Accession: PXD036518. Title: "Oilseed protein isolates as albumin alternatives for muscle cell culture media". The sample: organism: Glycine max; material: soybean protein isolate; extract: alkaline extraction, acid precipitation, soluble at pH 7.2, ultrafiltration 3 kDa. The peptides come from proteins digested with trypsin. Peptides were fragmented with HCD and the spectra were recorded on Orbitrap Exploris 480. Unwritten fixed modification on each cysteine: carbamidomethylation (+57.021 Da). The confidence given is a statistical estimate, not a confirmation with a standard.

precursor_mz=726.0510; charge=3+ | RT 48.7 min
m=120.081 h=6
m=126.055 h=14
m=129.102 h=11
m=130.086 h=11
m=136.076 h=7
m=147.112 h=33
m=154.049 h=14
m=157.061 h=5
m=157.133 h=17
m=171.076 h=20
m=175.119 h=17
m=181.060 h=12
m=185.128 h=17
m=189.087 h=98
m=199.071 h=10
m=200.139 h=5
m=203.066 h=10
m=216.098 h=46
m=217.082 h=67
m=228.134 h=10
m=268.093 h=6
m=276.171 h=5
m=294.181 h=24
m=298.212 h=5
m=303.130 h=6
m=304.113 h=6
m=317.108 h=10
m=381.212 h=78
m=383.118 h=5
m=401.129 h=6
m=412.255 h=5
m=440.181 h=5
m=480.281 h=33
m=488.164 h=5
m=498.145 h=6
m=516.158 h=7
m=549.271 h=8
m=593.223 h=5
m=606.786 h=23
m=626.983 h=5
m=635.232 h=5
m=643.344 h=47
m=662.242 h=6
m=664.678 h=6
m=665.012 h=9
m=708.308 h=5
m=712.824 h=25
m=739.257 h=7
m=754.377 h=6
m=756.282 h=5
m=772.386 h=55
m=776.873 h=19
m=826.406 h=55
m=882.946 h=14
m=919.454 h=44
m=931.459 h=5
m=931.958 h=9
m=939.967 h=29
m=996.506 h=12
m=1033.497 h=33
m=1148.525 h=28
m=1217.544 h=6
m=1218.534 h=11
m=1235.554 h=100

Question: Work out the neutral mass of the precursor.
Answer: It comes to 2175.131 Da, via (m/z − 1.00728) × 3.

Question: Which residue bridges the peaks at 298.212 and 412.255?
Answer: The gap is 114.043, which matches asparagine (N), residue mass 114.043.

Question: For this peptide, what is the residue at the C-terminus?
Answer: R = arginine.

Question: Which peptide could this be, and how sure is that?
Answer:
1. ALINLVKPDDRDPYYLDR (secure, 99%)

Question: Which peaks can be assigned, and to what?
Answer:
* 826.406 = y6
* 939.967 = y15^2
* 712.824 = y11^2
* 606.786 = y9^2
* 776.873 = y12^2
* 185.128 = b2
* 157.133 = a2
* 175.119 = y1
* 882.946 = y14^2
* 996.506 = y16^2
* 931.958 = y15-NH3^2 13C
* 665.012 = y16^3 13C
* 549.271 = y8^2
* 136.076 = Y immonium
* 664.678 = y16^3
* 931.459 = y15-NH3^2
* 298.212 = b3
* 412.255 = b4
* 626.983 = y15^3
Likely interfering peptide: SQSDNFEYVSFK, charge 2, m/z 725.83; its peaks: y1 147.112, b2 216.098, y2 294.181, b3 303.130, y3 381.212, y4 480.281, y5 643.344, y6 772.386, y7 919.454, y8 1033.497, y9 1148.525, y10 1235.554